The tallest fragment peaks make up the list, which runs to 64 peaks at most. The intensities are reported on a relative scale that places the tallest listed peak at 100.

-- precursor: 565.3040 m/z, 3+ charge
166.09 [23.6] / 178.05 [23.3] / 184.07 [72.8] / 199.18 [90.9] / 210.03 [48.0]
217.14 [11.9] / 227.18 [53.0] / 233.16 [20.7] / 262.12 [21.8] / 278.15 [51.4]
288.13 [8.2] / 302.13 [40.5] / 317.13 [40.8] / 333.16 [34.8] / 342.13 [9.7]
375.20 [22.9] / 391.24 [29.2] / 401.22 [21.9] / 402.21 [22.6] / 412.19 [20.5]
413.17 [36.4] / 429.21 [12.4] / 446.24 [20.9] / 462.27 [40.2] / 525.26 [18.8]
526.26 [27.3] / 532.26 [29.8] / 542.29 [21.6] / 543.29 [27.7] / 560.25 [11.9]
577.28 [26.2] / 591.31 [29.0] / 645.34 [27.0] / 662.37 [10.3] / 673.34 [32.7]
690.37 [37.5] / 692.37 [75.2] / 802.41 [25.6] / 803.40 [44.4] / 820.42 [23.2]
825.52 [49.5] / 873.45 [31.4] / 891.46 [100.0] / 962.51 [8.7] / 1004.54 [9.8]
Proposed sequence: ILMANFLAQTEALMK
Est. probability: 99%
Modified residues: none
Mass error: -2.4 ppm
Bonds covered: 10 of 14
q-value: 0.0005
Precursor neutral mass: 1692.890 Da
Residues the ladder does not order: M3-N5, M14-K15
Identified fragments: 278.15 y2 +MK, 391.24 y3 +L, 462.27 y4 +A, 591.31 y5 +E, 692.37 y6 +T, 820.42 y7 +Q, 891.46 y8 +A, 1004.54 y9 +L, 227.18 b2 +IL, 543.29 b5 +MAN, 690.37 b6 +F, 802.41 y7-H2O, 803.40 y7-NH3, 873.45 y8-H2O, 526.26 b5-NH3, 673.34 b6-NH3, 199.18 a2, 662.37 a6, 262.12 internal NF, 302.13 internal TEA, 317.13 internal MAN, 333.16 internal ANF, 375.20 internal NFL

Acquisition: Sample origin: Salmo salar. Atlantic salmon were fed a fishmeal control diet or diets with soybean meal and/or Candida utilis yeast to study distal intestine responses and plasma proteome changes. Plasma from four fish per diet (fishmeal, soybean meal, soybean meal plus 200 g/kg C. utilis, fishmeal plus 200 g/kg C. utilis) was sampled after 30 days of feeding and analysed by label-free proteomics. Sample details: material: blood plasma. The protease used was trypsin. Mass spectrometer: Q Exactive.